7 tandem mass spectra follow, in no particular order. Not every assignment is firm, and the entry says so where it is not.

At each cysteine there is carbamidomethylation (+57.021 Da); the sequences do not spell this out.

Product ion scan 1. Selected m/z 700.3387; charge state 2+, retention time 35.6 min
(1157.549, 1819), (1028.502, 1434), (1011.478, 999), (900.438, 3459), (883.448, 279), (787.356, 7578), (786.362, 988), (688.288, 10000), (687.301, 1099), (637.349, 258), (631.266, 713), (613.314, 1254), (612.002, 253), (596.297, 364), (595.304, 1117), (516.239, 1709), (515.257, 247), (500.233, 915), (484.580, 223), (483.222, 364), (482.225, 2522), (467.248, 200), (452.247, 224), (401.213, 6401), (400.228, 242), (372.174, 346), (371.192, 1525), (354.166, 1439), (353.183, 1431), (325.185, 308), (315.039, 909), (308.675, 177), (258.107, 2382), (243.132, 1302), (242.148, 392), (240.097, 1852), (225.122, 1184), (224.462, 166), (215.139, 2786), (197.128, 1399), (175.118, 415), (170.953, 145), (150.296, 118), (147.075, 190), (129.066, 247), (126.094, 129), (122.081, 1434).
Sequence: EIEQLVGDDPQ[Deamidated]R
Certainty: 99%
Calculated mass: 1398.6627 Da
From protein: Dexamethasone-induced Ras-related protein 1 (RASD1, Q9Y272)
Location: 159-170
Species: Homo sapiens
Labelled peaks: y1 = 175.118, a2 = 215.139, b2-H2O = 225.122, int. EQ-H2O = 240.097, int. QL = 242.148, b2 = 243.132, int. EQ = 258.107, int. IEQ-H2O = 353.183, b3-H2O = 354.166, int. IEQ = 371.192, b3 = 372.174, y3 = 401.213, b4-H2O = 482.225, b4 = 500.233, y4 = 516.239, b5-H2O = 595.304, b5 = 613.314, y5 = 631.266, y6 = 688.288, y7 = 787.356, y8 = 900.438, y9-NH3 = 1011.478, y9 = 1028.502, y10 = 1157.549

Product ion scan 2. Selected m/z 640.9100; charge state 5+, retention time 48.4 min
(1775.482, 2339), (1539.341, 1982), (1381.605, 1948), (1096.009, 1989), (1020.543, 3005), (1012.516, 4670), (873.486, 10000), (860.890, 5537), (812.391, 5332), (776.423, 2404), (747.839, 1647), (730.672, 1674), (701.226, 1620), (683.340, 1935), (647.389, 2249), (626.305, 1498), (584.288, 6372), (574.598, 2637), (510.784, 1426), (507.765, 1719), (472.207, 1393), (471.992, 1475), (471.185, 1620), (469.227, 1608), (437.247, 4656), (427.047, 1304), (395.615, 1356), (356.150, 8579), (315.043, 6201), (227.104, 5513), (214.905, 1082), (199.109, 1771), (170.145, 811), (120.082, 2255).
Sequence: HGFELVELSPEELPEEDDDFPESTGVKR
Certainty: 90%
Calculated mass: 3199.4833 Da
From protein: Alpha- and gamma-adaptin-binding protein p34 (AAGAB, Q6PD74)
Location: 134-161
Species: Homo sapiens
Labelled peaks: immonium F = 120.082, int. PE-CO = 199.109, int. PE = 227.104, y8(2+) = 437.247, int. PESTG = 472.207, y9(2+) = 510.784, b5 = 584.288, y6 = 647.389, b6 = 683.340, int. PEEDDD = 701.226, y13(2+) = 747.839, y7 = 776.423, b7 = 812.391, y15(2+) = 860.890, y8 = 873.486, b9 = 1012.516, y9 = 1020.543

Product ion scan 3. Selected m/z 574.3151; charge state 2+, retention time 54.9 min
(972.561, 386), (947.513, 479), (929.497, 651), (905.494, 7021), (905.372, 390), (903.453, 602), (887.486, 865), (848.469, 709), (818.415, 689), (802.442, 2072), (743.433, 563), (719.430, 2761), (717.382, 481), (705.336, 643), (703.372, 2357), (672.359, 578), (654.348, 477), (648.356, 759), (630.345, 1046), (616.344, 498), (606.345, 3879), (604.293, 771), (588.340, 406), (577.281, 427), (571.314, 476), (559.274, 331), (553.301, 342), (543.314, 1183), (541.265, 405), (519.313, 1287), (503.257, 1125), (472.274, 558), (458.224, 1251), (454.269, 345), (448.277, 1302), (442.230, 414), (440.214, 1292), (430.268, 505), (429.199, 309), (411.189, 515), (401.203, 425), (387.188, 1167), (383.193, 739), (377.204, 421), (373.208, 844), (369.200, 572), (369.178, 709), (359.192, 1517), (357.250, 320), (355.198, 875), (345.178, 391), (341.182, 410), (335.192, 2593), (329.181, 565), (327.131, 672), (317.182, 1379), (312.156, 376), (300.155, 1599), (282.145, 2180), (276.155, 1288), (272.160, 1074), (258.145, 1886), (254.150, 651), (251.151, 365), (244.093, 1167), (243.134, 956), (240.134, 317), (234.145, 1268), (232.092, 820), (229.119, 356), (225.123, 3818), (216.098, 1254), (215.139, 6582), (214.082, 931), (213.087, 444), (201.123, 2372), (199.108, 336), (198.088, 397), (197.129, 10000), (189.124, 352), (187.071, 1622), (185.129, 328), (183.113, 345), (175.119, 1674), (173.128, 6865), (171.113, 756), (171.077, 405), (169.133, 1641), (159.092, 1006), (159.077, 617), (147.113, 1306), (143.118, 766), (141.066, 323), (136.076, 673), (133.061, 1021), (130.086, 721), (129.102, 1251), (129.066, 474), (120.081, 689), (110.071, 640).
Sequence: [Acetyl]-SLGEISALTSK
Certainty: 99%
Calculated mass: 1146.6132 Da
From protein: Vinculin (VCL, P18206)
Location: 434-444
Species: Homo sapiens
Labelled peaks: y1-H2O = 129.102, y1-NH3 = 130.086, y1 = 147.113, a2 = 215.139, b2-H2O = 225.123, y2 = 234.145, b2 = 243.134, a3 = 272.160, b3-H2O = 282.145, b3 = 300.155, y3-H2O = 317.182, y3 = 335.192, int. SALT = 373.208, int. GEIS = 387.188, a4 = 401.203, b4-H2O = 411.189, b4 = 429.199, y4-H2O = 430.268, y4 = 448.277, y5 = 519.313, y6-H2O = 588.340, y6 = 606.345, y7 = 719.430, y8 = 848.469, y9-H2O = 887.486, y9 = 905.494

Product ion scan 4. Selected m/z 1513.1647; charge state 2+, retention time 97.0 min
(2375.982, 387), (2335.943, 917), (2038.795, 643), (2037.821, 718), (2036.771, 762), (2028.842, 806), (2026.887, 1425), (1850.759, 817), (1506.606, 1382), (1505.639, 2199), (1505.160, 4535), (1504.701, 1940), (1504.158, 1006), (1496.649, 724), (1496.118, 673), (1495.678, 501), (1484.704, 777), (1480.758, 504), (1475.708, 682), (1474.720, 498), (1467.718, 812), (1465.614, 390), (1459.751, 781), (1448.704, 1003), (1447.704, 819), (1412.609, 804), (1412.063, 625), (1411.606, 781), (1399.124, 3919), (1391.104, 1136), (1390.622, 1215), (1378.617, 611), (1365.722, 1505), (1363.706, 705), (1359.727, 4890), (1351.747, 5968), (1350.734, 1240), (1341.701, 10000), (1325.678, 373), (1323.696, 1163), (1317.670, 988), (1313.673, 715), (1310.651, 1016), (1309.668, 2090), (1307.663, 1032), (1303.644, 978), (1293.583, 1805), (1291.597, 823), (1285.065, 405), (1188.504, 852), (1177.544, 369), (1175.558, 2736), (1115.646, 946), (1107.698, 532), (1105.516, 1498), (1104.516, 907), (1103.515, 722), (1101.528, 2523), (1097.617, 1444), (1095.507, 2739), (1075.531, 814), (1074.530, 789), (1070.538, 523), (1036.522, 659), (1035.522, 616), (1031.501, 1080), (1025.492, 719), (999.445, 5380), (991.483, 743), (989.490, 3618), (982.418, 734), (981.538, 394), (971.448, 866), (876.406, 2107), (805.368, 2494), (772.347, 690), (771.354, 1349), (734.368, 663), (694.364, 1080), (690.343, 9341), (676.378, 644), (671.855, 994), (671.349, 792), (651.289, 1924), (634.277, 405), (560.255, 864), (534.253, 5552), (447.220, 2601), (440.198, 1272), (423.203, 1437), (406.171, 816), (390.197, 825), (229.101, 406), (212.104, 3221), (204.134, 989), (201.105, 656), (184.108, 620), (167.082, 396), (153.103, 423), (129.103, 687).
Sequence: PMPNPNPNHPSSSGSFSDADLADGVSGGEGK
Certainty: 90%
Calculated mass: 3024.3156 Da
From protein: CD99 antigen (CD99, P14209)
Location: 75-105
Species: Homo sapiens
Labelled peaks: y1-H2O = 129.103, a2 = 201.105, y2 = 204.134, b2 = 229.101, y4 = 390.197, b4 = 440.198, y5 = 447.220, y6 = 534.253, int. PNPNH = 560.255, b6 = 651.289, y8 = 690.343, y9 = 805.368, y10 = 876.406, a9 = 971.448, b9-NH3 = 982.418, y11 = 989.490, b9 = 999.445, y12 = 1104.516, y13 = 1175.558, b24-NH3(2+) = 1188.504, y27-NH3(2+) = 1285.065, y27(2+) = 1293.583, y29-NH3(2+) = 1390.622, y29(2+) = 1399.124, b29(2+) = 1411.606, p-H2O(2+) = 1504.158, b18 = 1850.759, y22 = 2026.887, b24-NH3 = 2375.982

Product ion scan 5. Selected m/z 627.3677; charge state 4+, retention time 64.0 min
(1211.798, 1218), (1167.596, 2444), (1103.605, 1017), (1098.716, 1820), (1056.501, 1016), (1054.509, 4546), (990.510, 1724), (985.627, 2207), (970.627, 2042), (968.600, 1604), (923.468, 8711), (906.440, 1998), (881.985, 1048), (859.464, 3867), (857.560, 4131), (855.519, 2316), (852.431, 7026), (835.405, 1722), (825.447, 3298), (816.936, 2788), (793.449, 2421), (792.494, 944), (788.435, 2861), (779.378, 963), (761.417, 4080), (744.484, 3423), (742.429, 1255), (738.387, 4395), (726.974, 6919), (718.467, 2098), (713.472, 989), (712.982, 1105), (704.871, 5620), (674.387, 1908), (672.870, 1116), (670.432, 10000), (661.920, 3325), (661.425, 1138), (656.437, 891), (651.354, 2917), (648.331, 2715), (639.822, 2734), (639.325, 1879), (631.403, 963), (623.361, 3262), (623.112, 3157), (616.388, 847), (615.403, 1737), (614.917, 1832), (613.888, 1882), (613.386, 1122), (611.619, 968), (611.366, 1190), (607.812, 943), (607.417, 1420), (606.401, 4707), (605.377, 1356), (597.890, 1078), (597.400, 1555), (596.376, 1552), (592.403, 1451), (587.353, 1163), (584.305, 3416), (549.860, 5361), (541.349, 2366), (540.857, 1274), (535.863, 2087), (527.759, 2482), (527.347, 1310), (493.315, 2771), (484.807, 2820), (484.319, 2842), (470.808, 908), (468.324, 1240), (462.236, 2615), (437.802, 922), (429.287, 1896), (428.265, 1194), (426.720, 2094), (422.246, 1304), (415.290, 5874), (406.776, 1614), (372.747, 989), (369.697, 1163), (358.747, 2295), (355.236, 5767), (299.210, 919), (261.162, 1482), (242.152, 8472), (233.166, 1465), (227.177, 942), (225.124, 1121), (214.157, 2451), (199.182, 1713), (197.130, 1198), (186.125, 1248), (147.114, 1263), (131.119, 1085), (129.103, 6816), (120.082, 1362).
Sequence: KGLGKFLIQILQLMANSTQM[Oxidation]KK
Certainty: 99%
Calculated mass: 2505.4175 Da
From protein: N-alpha-acetyltransferase 40 (NAA40, Q86UY6)
Location: 149-170
Species: Homo sapiens
Labelled peaks: immonium F = 120.082, y1-H2O = 129.103, y1 = 147.114, b2 = 186.125, int. LI-CO = 199.182, int. IQ-CO = 214.157, int. LI = 227.177, int. FL-CO = 233.166, int. IQ = 242.152, int. FL = 261.162, b3 = 299.210, int. LIQ = 355.236, y6(2+) = 369.697, b7(2+) = 372.747, y3 = 422.246, y7(2+) = 426.720, b8(2+) = 429.287, y8(2+) = 462.236, int. LIQI = 468.324, b9-NH3(2+) = 484.807, b9(2+) = 493.315, y9(2+) = 527.759, b10-H2O(2+) = 540.857, b10-NH3(2+) = 541.349, b10(2+) = 549.860, y10(2+) = 584.305, y5-CH4SO = 587.353, b11-H2O(2+) = 597.400, b11-NH3(2+) = 597.890, b11(2+) = 606.401, p-CH4SO(4+) = 611.366, p-CH4SO(4+)+i = 611.619, b6-H2O = 613.386, p-NH3(4+) = 623.112, p-NH3(4+)+i = 623.361, b6 = 631.403, y11-H2O(2+) = 639.325, y11-NH3(2+) = 639.822, y11(2+) = 648.331, y5 = 651.354, b12-H2O(2+) = 661.425, b12-NH3(2+) = 661.920, b12(2+) = 670.432, y12-CH4SO(2+) = 672.870, y6-CH4SO = 674.387, y12(2+) = 704.871, b13-NH3(2+) = 718.467, b13(2+) = 726.974, y6 = 738.387, b7 = 744.484, y13(2+) = 761.417, y7-CH4SO = 788.435, b14(2+) = 792.494, y21(3+) = 793.449, y14-NH3(2+) = 816.936, y14(2+) = 825.447, y7-NH3 = 835.405, y7 = 852.431, b8 = 857.560, y8-CH4SO = 859.464, y15(2+) = 881.985, y8-NH3 = 906.440, y8 = 923.468, b9-NH3 = 968.600, b9 = 985.627, y9-CH4SO = 990.510, y9 = 1054.509, b10 = 1098.716, y10 = 1167.596, b11 = 1211.798

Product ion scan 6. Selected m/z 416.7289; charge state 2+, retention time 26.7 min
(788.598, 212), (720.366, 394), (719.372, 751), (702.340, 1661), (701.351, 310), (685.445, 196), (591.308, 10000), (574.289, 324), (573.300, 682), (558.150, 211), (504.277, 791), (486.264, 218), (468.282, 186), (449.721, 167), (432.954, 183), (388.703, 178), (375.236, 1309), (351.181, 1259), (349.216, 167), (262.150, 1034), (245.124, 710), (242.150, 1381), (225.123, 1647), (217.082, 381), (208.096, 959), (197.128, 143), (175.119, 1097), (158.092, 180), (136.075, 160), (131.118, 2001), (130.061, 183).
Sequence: LQSEISR
Certainty: 50%
Other possibilities: LQSELSR [50%]
Labelled peaks, assuming the first: y1-NH3 = 158.092, y1 = 175.119, int. SE = 217.082, b2-NH3 = 225.123, b2 = 242.150, y2-NH3 = 245.124, y2 = 262.150, y6-H2O(2+) = 351.181, y3 = 375.236, y4-H2O = 486.264, y4 = 504.277, y5-H2O = 573.300, y5-NH3 = 574.289, y5 = 591.308, y6-H2O = 701.351, y6-NH3 = 702.340, y6 = 719.372

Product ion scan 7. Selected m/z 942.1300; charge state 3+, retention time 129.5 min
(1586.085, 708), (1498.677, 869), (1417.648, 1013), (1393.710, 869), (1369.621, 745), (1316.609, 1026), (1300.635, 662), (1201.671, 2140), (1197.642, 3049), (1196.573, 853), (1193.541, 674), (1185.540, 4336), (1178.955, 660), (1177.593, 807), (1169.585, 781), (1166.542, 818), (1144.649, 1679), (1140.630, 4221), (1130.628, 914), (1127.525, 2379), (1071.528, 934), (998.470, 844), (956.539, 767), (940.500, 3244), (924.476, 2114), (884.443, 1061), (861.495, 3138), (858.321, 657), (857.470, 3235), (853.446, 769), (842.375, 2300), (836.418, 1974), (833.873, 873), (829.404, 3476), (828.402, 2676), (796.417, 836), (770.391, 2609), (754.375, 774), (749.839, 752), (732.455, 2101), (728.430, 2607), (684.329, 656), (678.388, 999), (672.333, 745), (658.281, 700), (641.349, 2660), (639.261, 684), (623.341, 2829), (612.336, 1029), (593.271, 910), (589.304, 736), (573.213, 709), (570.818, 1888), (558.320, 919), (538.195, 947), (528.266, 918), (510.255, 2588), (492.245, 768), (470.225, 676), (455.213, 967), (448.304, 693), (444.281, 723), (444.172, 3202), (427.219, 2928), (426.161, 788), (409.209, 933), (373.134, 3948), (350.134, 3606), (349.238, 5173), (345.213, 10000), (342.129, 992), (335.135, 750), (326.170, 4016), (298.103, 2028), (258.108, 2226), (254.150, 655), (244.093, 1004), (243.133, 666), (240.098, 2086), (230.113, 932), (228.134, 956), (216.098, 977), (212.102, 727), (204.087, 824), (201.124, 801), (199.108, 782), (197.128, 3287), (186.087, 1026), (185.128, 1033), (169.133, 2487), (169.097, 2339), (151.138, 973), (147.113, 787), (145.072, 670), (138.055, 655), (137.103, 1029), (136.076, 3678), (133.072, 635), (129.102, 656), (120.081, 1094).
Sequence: PVETTLENNEGGQEQGPSVEGLNVPTK isolated at M+1
Certainty: 90%
Calculated mass: 2822.3570 Da
From protein: ADP-ribosylation factor GTPase-activating protein 3 (ARFGAP3, Q9NP61)
Location: 179-205
Species: Homo sapiens
Labelled peaks: y1-H2O = 129.102, y1 = 147.113, a2 = 169.133, b2 = 197.128, int. EGG = 244.093, b3 = 326.170, y3 = 345.213, b4-H2O = 409.209, b4 = 427.219, y4 = 444.281, int. PSVEG = 470.225, b5-H2O = 510.255, b5 = 528.266, y5 = 558.320, y11(2+) = 570.818, b6-H2O = 623.341, b6 = 641.349, y7 = 728.430, b7 = 770.391, y8 = 857.470, b8 = 884.443, y9 = 956.539, b9 = 998.470, b10 = 1127.525, y11 = 1140.630, b11-H2O = 1166.542, y12 = 1197.642, b13 = 1369.621, b14 = 1498.677

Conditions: The sample comes from Homo sapiens. The proteins underwent trypsin digestion. Fragmentation by HCD.